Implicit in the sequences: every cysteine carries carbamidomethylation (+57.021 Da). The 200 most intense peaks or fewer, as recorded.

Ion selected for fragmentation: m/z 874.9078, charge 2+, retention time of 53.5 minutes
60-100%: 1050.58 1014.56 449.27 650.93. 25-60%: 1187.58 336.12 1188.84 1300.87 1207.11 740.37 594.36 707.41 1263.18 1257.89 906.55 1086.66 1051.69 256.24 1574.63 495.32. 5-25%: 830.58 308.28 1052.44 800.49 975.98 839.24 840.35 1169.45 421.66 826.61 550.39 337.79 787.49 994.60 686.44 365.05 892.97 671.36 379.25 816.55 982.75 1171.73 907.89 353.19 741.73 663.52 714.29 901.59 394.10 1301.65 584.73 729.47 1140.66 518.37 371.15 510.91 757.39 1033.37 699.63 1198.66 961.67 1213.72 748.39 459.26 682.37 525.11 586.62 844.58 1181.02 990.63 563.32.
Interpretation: [+27.9949]-SGYLLHGSNEITCNR
Reliability: 70%
Runners-up: S[+27.9949]GYLLHGSNEITCNR, 15%
The site of the modification is ambiguous.
Protein's organism: Homo sapiens
Annotation (first sequence):
308.28  a3
336.12  b3
449.27  y3 or b4
550.39  y4
594.36  y10^2
650.93  y11^2 or b12^2
663.52  y5
671.36  a6
699.63  b6
707.41  y12^2
906.55  y7
1050.58  y9
1051.69  y9 13C
1086.66  b10
1187.58  y10
1300.87  y11
1574.63  b14

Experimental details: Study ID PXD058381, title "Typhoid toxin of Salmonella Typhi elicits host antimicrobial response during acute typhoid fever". Sample from Homo sapiens. Conditions of this sample: material: blood plasma, immunodepleted of 14 abundant proteins. The proteins had been digested by trypsin. The instrument was LTQ Orbitrap Elite, and the fragmentation method was CID. Fragment tolerance: 0.5 m/z.